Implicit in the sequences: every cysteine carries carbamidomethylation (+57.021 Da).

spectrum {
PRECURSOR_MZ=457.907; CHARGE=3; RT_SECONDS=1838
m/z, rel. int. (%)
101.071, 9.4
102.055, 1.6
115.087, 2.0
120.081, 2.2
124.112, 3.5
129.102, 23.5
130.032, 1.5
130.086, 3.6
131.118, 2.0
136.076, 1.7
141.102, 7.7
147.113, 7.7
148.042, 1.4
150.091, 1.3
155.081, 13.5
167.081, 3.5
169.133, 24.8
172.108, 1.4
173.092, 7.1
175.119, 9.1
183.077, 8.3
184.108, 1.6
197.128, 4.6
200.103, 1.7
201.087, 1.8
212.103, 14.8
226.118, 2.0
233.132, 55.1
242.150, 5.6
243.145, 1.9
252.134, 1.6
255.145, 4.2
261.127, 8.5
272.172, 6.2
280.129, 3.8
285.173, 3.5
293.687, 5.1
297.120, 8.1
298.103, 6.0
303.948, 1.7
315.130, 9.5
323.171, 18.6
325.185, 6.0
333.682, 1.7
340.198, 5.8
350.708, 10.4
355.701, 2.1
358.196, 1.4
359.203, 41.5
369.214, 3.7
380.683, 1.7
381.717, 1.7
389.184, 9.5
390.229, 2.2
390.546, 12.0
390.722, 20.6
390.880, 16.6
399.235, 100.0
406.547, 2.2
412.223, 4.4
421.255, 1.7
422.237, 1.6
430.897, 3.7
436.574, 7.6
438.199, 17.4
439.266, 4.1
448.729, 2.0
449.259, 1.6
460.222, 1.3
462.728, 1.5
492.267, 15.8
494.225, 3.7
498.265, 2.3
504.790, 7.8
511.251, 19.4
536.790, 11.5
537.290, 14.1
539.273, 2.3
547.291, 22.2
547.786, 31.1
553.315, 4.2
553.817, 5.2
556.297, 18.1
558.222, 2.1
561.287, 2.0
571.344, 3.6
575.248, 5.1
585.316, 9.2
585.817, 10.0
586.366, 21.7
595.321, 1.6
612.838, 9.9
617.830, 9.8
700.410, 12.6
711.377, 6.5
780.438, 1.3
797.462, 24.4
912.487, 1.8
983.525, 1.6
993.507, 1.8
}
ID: M[Oxidation]LQADPNKVSPR
ID confidence: 0.99
PTMs: oxidation on M1
Formula: C57H98N18O19S
Backbone bonds with an ion: 10 of 11
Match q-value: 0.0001
Source protein: RNA-splicing ligase RtcB homolog (Rtcb, Q99LF4)
Residues: 199-210
Taxon: Mus musculus
Stretches of unproven order: K8-V9
Annotation:
mz,ion
175.119,y1
272.172,y2
359.203,y3
586.366,y5
293.687,y5++
700.410,y6
350.708,y6++
797.462,y7
399.235,y7++
912.487,y8
983.525,y9
492.267,y9++
556.297,y10++
612.838,y11++
261.127,b2
389.184,b3
460.222,b4
575.248,b5
255.145,y2-NH3
285.173,y5-NH3++
780.438,y7-NH3
390.229,y7-H2O++
390.722,y7-NH3++
547.291,y10-H2O++
547.786,y10-NH3++
197.128,b2-CH4SO
325.185,b3-CH4SO
511.251,b5-CH4SO
558.222,b5-NH3
233.132,a2
436.574,precursor-CH4SO+++
172.108,internal QA-CO
184.108,internal PN-CO
200.103,internal QA
212.103,internal PN
242.150,internal LQ
243.145,internal NK
315.130,internal QAD
340.198,internal PNK
439.266,internal PNKV
101.071,imm. Q

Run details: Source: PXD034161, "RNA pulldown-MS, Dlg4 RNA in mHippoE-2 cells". Organism(s): Mus musculus. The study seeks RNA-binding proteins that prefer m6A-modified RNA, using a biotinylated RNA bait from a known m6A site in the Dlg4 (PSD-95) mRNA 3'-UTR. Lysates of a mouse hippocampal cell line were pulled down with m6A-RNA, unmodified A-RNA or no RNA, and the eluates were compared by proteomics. The sample: strain: mHippoE-2; material: hippocampal cell line lysate; extract: RNA pulldown, streptavidin-agarose, biotin elution. Proteins were subjected to digestion with trypsin. These spectra were measured on Q Exactive HF.